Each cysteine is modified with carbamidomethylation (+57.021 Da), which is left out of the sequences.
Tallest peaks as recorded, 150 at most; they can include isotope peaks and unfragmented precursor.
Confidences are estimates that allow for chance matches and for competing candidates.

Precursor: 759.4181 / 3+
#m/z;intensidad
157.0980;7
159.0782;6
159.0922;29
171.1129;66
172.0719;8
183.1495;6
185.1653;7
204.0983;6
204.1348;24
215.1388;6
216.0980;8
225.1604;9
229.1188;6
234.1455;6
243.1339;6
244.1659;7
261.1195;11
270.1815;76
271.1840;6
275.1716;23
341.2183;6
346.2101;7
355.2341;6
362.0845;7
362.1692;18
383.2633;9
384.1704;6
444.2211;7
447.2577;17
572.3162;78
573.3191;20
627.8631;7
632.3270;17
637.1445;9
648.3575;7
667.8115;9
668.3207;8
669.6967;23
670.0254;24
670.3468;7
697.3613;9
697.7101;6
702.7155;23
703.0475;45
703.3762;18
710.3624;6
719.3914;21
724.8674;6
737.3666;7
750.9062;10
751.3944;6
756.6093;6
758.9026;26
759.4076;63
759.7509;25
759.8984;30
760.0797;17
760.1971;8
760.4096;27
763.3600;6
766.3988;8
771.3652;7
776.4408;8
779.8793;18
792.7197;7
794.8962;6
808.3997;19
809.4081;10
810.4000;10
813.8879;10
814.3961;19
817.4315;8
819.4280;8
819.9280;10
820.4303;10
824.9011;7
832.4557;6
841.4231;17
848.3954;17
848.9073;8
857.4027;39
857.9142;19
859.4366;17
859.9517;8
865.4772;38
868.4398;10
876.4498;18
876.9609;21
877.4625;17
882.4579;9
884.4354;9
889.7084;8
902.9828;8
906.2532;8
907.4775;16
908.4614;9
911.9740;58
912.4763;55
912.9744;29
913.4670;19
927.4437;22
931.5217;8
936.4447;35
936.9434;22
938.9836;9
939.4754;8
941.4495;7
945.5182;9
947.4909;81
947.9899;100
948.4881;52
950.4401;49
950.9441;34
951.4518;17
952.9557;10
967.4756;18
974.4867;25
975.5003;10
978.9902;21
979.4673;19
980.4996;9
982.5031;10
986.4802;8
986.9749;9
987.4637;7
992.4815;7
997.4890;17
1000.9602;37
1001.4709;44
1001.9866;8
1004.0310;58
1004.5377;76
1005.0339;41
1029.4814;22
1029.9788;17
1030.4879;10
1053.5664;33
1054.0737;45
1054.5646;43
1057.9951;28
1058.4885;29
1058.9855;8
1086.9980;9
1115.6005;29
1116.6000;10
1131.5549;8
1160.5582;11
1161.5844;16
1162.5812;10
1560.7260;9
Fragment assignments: 204.13 = y2 | 275.17 = y3 | 346.21 = y4 | 447.26 = y5 | 750.91 = y14++ | 819.43 = y15++ | 876.45 = y16++ | 911.97 = y17++ | 947.49 = y18++ | 1004.03 = y19++ | 1053.57 = y20++ | 702.72 = y20+++ | 171.11 = b2 | 270.18 = b3 | 383.26 = b4 | 776.44 = b8 | 938.98 = y18-NH3++ | 355.23 = int VLAA | 271.18 = b3 iso1 | 703.05 = y20+++ iso1 | 703.38 = y20+++ iso2 | 819.93 = y15++ iso1 | 820.43 = y15++ iso2 | 912.48 = y17++ iso1 | 912.97 = y17++ iso2 | 947.99 = y18++ iso1 | 948.49 = y18++ iso2 | 1004.54 = y19++ iso1 | 1005.03 = y19++ iso2 | 1054.07 = y20++ iso1
Top candidate: AVVLAANHFGRFFTGQITAAGK
Probability correct: 99%
PTMs: none
Chemical formula: C105H162N30O27
Theoretical neutral mass: 2275.2226 Da
Mass error: +4.3 ppm
Bonds covered: 11 of 21
Source protein: NAD(P) transhydrogenase, mitochondrial (NNT, Q13423)
Location: 203-224
Species: Homo sapiens
Neutral mass: 2275.232 Da
Stretches of unproven order: A1-V2, F9-I17, G21-K22

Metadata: Sample source (organism): Homo sapiens. Enzymatic digestion was performed using trypsin. For these spectra the fragmentation method was HCD.